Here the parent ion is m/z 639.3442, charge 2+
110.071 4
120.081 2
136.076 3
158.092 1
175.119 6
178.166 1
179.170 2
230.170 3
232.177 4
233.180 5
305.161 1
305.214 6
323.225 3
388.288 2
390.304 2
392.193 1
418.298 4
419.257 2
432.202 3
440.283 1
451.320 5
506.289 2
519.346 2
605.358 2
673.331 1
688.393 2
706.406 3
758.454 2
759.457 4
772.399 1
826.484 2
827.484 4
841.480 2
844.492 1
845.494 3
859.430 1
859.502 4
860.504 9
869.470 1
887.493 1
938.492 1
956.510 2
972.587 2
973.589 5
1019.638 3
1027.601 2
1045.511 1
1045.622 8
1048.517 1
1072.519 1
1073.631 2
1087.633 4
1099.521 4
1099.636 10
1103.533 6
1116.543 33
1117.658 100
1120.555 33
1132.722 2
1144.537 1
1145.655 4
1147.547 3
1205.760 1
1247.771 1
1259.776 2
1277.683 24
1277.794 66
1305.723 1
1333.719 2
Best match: [TMTpro]-NSVTYSFR, probability 90%
Modified residues: a TMTpro tag on the N-terminus
Calculated mass: 1276.6736 Da
Mass error: +0.2 ppm
Intensity explained: 15%
Bond coverage: 7 of 7
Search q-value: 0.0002
Taxon: Rattus norvegicus
Observed mass: 1276.674 Da
Residues whose order the peaks leave open: none
Peaks accounted for: 120.081: Imm-F; 136.076: Imm-Y; 158.092: y1-NH3; 175.119: y1; 305.161: y2-NH3; 305.214: intact tag; 392.193: y3-NH3; 419.257: b1; 506.289: b2; 605.358: b3; 673.331: y5; 688.393: b4-H2O; 706.406: b4; 772.399: y6; 859.430: y7; 869.470: b5; 938.492: b6-H2O; 956.510: b6; 1277.683: precursor

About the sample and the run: Origin (species): Rattus norvegicus. Conditions of this sample: material: hippocampus; time: aged (70 weeks old at start); tmt mix: ethanol gavage and water gavage rats; fraction: 4. Protein digestion was performed with trypsin. Measured on Q Exactive HF.